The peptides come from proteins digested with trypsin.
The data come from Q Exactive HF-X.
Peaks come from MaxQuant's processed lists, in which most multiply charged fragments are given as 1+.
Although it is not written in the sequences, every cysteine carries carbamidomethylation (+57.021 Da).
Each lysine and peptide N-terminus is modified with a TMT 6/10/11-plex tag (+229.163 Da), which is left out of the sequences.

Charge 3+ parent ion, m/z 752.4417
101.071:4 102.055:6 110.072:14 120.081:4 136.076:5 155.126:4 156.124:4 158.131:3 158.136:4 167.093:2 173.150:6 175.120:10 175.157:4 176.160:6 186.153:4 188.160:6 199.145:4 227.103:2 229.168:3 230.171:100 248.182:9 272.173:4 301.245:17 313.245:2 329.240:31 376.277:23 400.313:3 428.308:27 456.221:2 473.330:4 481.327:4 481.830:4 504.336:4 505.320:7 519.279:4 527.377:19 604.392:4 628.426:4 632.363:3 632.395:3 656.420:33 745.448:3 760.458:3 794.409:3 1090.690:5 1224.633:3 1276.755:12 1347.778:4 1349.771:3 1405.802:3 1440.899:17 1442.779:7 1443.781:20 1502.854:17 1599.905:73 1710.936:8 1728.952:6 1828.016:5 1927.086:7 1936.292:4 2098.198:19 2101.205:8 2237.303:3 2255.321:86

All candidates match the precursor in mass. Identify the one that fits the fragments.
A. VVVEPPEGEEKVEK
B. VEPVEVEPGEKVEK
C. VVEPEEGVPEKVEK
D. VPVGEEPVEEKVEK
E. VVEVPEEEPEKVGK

The answer is A. In terms of matched b and y ions, the counts are 16 for A, 7 for B, 9 for C, 7 for D and 8 for E.

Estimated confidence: 99%
Identified fragments: 376.277 y1+ +K; 505.320 y2+ +E; 604.392 y3+ +V; 481.327 y4++ +K; 1090.690 y5+ +E; 1276.755 y7+ +GE; 1405.802 y8+ +E; 1502.854 y9+ +P; 1599.905 y10+ +P; 1728.952 y11+ +E; 1828.016 y12+ +V; 1927.086 y13+ +V; 329.240 b1+ +V; 428.308 b2+ +V; 527.377 b3+ +V; 656.420 b4+ +E; 1710.936 y11-H2O+; 301.245 a1+; 400.313 a2+; 628.426 a4+; 2255.321 p+; 199.145 internal VV; 227.103 internal EP; 102.055 immonium E; 230.171 cleaved tag; 481.830 y4++ iso1